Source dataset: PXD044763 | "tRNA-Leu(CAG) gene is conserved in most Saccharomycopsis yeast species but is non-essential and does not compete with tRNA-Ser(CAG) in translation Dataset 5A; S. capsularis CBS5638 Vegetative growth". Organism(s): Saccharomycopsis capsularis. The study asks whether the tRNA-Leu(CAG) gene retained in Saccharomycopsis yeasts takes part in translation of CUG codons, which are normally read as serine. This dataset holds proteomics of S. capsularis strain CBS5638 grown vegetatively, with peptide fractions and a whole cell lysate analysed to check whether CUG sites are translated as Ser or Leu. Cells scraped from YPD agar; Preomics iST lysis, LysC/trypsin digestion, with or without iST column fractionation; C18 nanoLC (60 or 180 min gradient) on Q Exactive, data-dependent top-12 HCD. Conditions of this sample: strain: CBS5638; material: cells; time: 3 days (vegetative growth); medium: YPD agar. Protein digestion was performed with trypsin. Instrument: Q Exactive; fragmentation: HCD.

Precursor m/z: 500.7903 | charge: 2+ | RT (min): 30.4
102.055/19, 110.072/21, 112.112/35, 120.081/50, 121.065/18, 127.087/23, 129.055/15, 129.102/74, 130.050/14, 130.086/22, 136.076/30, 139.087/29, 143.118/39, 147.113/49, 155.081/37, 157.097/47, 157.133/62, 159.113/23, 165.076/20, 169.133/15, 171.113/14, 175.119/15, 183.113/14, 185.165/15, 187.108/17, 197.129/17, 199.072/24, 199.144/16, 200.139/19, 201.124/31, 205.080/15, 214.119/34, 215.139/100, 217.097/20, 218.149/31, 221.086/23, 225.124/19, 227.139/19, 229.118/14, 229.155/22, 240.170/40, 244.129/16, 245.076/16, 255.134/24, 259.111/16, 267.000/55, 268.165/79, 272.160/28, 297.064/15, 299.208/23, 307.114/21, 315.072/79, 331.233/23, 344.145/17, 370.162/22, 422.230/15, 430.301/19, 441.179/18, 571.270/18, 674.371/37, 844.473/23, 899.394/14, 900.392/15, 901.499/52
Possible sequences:
* VGGIEDVLAK [99%]
PTMs: none
Elemental formula: C44H77N11O15
Calculated monoisotopic mass: 999.5601 Da
Precursor error: +6.0 ppm
Explained intensity: 30%
Protein match: ATP synthase subunit beta (DASC09_041120, A0AAV5QQN3)
Precursor neutral mass: 999.566 Da
Stretches of unproven order: E5-D6
Labelled peaks:
102.055/19 (immonium E), 110.072/21 (unassigned), 112.112/35 (unassigned), 120.081/50 (unassigned), 121.065/18 (unassigned), 127.087/23 (unassigned), 129.055/15 (unassigned), 129.102/74 (a2+), 130.050/14 (unassigned), 130.086/22 (y1-NH3+), 136.076/30 (unassigned), 139.087/29 (b2-H2O+), 143.118/39 (unassigned), 147.113/49 (y1+), 155.081/37 (unassigned), 157.097/47 (b2+), 157.133/62 (unassigned), 159.113/23 (unassigned), 165.076/20 (unassigned), 169.133/15 (unassigned), 171.113/14 (unassigned), 175.119/15 (unassigned), 183.113/14 (unassigned), 185.165/15 (unassigned), 187.108/17 (unassigned), 197.129/17 (unassigned), 199.072/24 (unassigned), 199.144/16 (unassigned), 200.139/19 (y2-H2O+), 201.124/31 (y2-NH3+), 205.080/15 (unassigned), 214.119/34 (b3+), 215.139/100 (unassigned), 217.097/20 (unassigned), 218.149/31 (y2+), 221.086/23 (unassigned), 225.124/19 (unassigned), 227.139/19 (unassigned), 229.118/14 (unassigned), 229.155/22 (unassigned), 240.170/40 (unassigned), 244.129/16 (unassigned), 245.076/16 (unassigned), 255.134/24 (unassigned), 259.111/16 (unassigned), 267.000/55 (unassigned), 268.165/79 (unassigned), 272.160/28 (unassigned), 297.064/15 (unassigned), 299.208/23 (unassigned), 307.114/21 (unassigned), 315.072/79 (unassigned), 331.233/23 (y3+), 344.145/17 (EDV internal), 370.162/22 (unassigned), 422.230/15 (unassigned), 430.301/19 (y4+), 441.179/18 (unassigned), 571.270/18 (b6+), 674.371/37 (y6+), 844.473/23 (y8+), 899.394/14 (unassigned), 900.392/15 (unassigned), 901.499/52 (y9+)